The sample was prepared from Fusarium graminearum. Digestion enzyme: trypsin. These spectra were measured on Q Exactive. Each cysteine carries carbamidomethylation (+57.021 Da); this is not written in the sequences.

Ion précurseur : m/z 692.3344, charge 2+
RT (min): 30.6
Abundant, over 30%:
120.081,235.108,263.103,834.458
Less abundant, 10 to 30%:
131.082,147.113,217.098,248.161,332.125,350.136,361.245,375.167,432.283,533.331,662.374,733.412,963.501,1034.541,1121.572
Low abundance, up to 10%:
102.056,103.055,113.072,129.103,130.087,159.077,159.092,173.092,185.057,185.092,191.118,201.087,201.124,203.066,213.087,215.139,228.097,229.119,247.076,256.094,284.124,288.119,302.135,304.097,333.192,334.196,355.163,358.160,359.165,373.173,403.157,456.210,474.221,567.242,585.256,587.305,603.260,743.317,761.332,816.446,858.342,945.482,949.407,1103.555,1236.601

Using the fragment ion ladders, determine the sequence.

Precursor: m/z 692.3344; charge: 2+; neutral mass: 1382.654 Da.

y ladder, starting at 19.018 for water plus a proton, read from the C-terminus:
y1 147.113: +128.095 = K
y2 248.161: +101.048 = T
y3 361.245: +113.084 = L/I
y4 432.283: +71.038 = A
y5 533.331: +101.048 = T
y6 662.374: +129.043 = E
y7 733.412: +71.038 = A
y8 834.458: +101.046 = T
y9 963.501: +129.043 = E
y10 1034.541: +71.040 = A
y11 1121.572: +87.031 = S
y12 1236.601: +115.029 = D
Intact peptide (MH+) less the final y ion: 147.06 = F

b ladder from the N-terminus, baseline proton = 1.007:
b2 263.103: +262.096 = a mass that would fit D + F, or M + M
b3 350.136: +87.033 = S

The assignment is FDSAETAETAITK, and calculation gives its mass as 1382.657 Da. The masses do not tell L from I, so that choice is not read from the ladders.

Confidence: high, 99%
Fragment ions:
102.06  Imm-E
120.08  Imm-F
129.10  y1-H2O
130.09  y1-NH3
131.08  int(SA-CO)
147.11  y1
159.08  int(SA)
173.09  int(TA)
185.06  int(DS-H2O)
201.09  int(AE)
203.07  int(DS)
215.14  int(IT)
235.11  a2
248.16  y2
263.10  b2
284.12  int(AET-H2O)
288.12  int(SAE)
302.14  int(AET)
332.13  b3-H2O
350.14  b3
361.25  y3
373.17  int(AETA)
432.28  y4
533.33  y5
662.37  y6
733.41  y7
816.45  y8-H2O
834.46  y8
963.50  y9
1034.54  y10
1103.56  y11-H2O
1121.57  y11
1236.60  y12